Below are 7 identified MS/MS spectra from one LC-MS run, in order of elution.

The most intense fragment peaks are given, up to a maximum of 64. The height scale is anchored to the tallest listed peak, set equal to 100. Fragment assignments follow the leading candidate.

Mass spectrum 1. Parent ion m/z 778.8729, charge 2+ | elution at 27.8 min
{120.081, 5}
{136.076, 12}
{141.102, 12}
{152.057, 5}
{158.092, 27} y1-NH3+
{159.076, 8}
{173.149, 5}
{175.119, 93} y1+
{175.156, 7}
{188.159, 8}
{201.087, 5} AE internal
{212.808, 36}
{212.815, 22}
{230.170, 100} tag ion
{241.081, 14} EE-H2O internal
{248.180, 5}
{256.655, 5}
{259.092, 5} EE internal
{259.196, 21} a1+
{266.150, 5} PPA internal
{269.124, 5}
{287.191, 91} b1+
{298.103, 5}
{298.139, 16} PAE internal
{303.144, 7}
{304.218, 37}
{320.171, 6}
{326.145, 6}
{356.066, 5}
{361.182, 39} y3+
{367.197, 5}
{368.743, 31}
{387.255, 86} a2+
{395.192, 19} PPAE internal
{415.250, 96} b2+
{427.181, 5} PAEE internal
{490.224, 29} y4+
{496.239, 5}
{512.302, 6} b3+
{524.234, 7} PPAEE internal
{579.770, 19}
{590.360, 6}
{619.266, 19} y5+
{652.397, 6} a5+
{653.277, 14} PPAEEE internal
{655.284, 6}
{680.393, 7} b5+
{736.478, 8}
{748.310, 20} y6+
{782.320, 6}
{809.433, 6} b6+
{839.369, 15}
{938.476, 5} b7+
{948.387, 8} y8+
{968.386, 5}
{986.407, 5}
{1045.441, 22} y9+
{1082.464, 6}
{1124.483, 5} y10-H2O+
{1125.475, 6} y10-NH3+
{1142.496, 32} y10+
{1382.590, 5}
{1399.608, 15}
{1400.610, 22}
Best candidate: (tmt)-GQPPAEEEEGER [0.99]
Elemental formula: C61[13C]4H102N17[15N]O26 | Theoretical neutral mass: 1555.7317 Da | Precursor mass error: -0.3 ppm | Organism: Mus musculus

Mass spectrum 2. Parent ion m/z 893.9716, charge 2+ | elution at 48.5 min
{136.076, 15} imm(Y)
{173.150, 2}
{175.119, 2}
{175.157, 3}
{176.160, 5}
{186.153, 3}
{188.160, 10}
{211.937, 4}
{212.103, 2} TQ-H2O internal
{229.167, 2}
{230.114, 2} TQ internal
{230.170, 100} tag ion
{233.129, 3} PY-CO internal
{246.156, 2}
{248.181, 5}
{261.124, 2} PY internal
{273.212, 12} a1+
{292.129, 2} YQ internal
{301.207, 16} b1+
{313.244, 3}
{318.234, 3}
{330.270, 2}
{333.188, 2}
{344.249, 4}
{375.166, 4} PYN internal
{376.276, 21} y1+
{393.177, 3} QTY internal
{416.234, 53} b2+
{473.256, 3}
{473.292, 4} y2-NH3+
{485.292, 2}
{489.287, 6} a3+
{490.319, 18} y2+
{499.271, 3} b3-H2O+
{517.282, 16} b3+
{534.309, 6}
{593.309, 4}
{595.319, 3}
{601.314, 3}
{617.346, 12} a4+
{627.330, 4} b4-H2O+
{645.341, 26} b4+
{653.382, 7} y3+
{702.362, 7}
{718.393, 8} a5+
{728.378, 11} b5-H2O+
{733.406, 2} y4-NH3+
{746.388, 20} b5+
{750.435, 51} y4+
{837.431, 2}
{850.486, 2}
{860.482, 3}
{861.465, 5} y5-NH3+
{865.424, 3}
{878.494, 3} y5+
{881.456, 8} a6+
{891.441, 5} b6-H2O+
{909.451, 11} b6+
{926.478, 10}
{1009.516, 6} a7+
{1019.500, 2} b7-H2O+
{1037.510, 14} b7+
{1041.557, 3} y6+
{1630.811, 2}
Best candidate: (tmt)-ADTQTYQPYNK(tmt) [0.99]
Elemental formula: C74[13C]8H125N17[15N]2O25 | Theoretical neutral mass: 1785.9303 Da | Precursor mass error: -0.9 ppm | Organism: Mus musculus

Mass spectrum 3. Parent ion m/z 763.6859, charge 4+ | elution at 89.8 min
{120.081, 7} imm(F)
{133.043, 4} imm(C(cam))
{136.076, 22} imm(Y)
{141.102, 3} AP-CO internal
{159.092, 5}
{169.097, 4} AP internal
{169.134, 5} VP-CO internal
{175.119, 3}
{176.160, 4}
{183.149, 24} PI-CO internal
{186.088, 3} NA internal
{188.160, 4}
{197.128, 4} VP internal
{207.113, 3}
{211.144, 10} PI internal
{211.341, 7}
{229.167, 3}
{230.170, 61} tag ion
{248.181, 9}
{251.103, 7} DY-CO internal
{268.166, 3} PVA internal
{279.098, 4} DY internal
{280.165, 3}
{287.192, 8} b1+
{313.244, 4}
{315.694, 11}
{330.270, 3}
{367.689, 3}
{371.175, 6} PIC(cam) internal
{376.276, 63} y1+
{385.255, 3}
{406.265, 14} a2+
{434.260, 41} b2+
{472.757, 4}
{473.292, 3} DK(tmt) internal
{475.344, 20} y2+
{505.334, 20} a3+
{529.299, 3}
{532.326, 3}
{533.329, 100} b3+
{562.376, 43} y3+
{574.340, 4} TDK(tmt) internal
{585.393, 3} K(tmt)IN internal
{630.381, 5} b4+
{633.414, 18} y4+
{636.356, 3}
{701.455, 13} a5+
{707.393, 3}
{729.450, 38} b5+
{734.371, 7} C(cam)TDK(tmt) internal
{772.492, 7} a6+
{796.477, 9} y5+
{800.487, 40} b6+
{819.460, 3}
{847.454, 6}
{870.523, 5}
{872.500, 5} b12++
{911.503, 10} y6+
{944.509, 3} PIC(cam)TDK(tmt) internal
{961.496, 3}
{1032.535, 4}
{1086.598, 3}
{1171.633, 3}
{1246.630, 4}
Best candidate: (tmt)-GFVPVAPIC(cam)TDK(tmt)INAVDYASVK(tmt) [0.99]
Elemental formula: C131[13C]12H230N29[15N]3O38S | Theoretical neutral mass: 3050.7083 Da | Precursor mass error: +2.0 ppm | Organism: Mus musculus

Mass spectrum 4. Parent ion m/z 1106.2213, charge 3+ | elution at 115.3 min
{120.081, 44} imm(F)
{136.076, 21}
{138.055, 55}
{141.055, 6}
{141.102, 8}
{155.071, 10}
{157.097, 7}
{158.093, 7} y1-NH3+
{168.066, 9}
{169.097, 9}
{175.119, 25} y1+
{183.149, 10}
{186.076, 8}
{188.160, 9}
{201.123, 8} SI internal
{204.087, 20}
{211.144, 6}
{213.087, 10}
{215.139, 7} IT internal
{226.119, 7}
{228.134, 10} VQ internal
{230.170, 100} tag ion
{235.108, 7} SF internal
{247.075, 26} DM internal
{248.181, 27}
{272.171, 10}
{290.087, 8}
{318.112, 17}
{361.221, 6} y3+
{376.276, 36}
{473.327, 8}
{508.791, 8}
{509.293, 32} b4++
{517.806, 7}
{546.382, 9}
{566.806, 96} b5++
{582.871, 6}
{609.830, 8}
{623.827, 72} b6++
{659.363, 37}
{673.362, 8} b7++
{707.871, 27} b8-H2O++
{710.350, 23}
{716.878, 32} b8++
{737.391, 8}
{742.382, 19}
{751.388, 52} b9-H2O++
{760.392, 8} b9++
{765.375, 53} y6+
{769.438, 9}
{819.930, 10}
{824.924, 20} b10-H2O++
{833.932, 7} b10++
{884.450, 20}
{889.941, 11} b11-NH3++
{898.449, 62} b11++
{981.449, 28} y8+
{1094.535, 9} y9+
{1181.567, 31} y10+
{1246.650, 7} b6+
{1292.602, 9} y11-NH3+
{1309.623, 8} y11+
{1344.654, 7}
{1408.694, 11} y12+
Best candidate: (tmt)-EK(tmt)WDDNVSSFEIVQSITDMLC(cam)VSR [0.99]
Elemental formula: C138[13C]8H232N34[15N]2O47S2 | Theoretical neutral mass: 3315.6521 Da | Precursor mass error: -3.0 ppm | Organism: Mus musculus

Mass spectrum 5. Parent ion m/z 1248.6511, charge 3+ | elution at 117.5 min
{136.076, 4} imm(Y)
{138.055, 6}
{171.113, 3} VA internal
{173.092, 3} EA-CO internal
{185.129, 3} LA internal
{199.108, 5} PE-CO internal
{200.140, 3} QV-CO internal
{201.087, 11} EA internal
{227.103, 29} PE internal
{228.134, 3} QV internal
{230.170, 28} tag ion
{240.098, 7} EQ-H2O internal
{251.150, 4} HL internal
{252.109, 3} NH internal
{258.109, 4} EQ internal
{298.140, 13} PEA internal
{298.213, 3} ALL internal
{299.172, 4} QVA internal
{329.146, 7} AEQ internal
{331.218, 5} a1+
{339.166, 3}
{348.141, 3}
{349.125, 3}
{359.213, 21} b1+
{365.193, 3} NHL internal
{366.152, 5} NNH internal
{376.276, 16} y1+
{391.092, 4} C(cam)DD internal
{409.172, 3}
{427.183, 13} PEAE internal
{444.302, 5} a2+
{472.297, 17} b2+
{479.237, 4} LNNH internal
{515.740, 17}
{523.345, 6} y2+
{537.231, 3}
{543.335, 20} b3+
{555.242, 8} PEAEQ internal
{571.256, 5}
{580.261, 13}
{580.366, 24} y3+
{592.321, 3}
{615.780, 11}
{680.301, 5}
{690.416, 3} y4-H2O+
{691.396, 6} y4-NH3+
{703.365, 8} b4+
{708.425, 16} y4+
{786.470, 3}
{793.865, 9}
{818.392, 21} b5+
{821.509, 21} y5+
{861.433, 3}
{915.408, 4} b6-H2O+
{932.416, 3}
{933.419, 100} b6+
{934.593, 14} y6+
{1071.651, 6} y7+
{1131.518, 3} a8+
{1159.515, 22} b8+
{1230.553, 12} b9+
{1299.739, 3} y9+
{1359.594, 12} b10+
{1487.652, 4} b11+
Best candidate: (tmt)-ELAC(cam)DDPEAEQVALLAVDYLNNHLLQGFK(tmt) [0.99]
Elemental formula: C161[13C]8H265N39[15N]2O52S | Theoretical neutral mass: 3742.9282 Da | Precursor mass error: +0.9 ppm | Organism: Mus musculus

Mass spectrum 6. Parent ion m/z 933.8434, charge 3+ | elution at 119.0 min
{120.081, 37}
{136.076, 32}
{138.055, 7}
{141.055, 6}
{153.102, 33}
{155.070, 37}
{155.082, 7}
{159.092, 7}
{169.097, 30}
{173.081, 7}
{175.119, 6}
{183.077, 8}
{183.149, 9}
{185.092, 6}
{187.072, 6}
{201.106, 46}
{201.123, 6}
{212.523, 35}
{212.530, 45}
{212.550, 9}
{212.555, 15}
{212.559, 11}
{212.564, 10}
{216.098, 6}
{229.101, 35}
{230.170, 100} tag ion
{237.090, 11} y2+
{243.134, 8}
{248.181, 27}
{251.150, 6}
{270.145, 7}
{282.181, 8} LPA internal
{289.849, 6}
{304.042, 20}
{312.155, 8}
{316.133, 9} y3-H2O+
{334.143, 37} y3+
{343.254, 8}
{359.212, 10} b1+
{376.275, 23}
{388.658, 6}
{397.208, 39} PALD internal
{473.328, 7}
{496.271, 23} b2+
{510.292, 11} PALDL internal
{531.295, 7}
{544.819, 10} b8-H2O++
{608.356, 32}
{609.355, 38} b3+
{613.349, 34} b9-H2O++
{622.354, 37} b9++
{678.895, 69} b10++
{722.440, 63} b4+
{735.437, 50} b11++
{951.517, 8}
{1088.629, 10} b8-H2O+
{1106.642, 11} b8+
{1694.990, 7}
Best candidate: (tmt)-EHILPSLSHLLPALDLLEASSPMS [0.90]
Elemental formula: C123[13C]4H208N29[15N]O38S | Theoretical neutral mass: 2798.5091 Da | Precursor mass error: -0.3 ppm | Organism: Mus musculus

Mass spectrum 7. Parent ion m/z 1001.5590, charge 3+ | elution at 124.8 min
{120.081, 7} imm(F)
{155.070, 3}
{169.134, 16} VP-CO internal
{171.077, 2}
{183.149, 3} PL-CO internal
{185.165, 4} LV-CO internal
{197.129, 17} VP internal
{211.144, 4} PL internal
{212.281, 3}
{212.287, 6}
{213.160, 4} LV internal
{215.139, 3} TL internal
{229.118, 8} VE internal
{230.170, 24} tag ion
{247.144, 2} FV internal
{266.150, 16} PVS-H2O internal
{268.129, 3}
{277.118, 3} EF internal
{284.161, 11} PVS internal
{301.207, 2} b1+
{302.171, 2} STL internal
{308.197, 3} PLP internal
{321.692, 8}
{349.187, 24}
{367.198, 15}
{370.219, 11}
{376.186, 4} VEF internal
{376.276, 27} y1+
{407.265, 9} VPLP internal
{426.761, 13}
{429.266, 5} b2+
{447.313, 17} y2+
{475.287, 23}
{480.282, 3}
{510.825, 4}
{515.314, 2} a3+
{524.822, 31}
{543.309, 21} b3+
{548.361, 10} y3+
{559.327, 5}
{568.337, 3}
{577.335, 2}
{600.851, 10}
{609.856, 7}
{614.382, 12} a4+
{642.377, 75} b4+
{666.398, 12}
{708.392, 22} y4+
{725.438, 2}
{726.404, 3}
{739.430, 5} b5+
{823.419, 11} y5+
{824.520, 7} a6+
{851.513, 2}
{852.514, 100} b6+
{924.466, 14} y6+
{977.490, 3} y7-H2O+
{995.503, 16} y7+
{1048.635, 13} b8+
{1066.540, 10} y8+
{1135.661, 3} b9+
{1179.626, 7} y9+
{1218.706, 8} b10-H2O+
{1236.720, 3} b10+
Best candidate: (tmt)-AQNVPLPVSTLVEFVIAATDC(cam)TAK(tmt) [0.99]
Elemental formula: C129[13C]8H226N30[15N]2O40S | Theoretical neutral mass: 3001.6564 Da | Precursor mass error: -0.4 ppm | Organism: Mus musculus

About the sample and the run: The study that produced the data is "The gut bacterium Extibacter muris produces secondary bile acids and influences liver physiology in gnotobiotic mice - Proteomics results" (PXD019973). The sample material stems from Mus musculus. Sample details: material: liver. Enzymatic digestion was performed using trypsin. MS instrument: Q Exactive HF.